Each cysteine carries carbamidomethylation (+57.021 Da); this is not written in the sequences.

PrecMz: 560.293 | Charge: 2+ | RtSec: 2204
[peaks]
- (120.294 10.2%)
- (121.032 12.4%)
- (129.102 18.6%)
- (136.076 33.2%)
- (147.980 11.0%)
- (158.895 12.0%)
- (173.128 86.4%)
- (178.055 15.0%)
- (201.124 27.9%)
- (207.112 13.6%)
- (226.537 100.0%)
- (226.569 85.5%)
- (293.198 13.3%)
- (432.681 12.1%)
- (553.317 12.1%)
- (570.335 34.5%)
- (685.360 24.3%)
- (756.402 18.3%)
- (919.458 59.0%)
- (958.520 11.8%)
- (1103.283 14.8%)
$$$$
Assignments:
570.335 y6
685.360 y7
756.402 y8
919.458 y9
201.124 b2
553.317 y6-NH3
173.128 a2
136.076 imm(Y)
Best candidate: TVYADGPAGLR [probable, 90%]
Formula: C49H78N14O16
Explained intensity: 47%
Bond coverage: 4 of 10
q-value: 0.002
Taxon: Fervidobacterium gondwanense
Precursor neutral mass: 1118.571 Da
Order taken from the database: T1-V2, G6-R11

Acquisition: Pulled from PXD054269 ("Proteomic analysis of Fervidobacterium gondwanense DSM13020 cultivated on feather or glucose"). Sample from Fervidobacterium gondwanense DSM 13020. Experimental condition: strain: DSM 13020; genome: CP126501. Digest: trypsin. Acquisition instrument: Orbitrap Exploris 480.